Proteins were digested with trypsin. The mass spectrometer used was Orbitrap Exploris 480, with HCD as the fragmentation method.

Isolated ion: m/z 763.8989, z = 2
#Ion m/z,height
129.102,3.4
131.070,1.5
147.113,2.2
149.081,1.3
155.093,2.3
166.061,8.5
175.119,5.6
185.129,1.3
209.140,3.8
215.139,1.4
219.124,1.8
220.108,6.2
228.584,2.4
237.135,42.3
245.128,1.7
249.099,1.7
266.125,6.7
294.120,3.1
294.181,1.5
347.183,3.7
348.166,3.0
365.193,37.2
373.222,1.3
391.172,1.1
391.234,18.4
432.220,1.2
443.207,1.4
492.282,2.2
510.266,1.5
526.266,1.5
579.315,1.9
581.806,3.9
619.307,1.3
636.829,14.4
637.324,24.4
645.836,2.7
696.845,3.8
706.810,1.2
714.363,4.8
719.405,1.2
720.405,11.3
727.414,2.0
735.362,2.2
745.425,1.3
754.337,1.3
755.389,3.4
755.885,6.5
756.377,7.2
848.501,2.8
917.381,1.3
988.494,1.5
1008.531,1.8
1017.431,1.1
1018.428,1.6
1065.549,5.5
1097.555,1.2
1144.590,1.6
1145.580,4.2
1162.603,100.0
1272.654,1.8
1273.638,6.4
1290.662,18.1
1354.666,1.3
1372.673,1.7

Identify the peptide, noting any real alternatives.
{"VHQPGC[Carbamidomethyl]KPLSTFR": "99%"}

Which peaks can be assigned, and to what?
y1 = 175.119, a2 = 209.140, b2-H2O = 219.124, b2 = 237.135, int(HQ) = 266.125, b3-H2O = 347.183, b3-NH3 = 348.166, b3 = 365.193, int(PGC[Carbamidomethyl]K) = 443.207, y4 = 510.266, y10++ = 581.806, y11-H2O++ = 636.829, y11-NH3++ = 637.324, y11++ = 645.836, y12++ = 714.363, y6 = 720.405, parent-NH3++ = 755.389, y7 = 848.501, y8 = 1008.531, y9 = 1065.549, y10-H2O = 1144.590, y10-NH3 = 1145.580, y10 = 1162.603, y11-H2O = 1272.654, y11-NH3 = 1273.638, y11 = 1290.662
Another precursor seems to contribute: RPESALLGGSEAGER, 2+, precursor 764.89. Ions: y4 = 432.220, b11 = 1097.555, b14 = 1354.666, y14 = 1372.673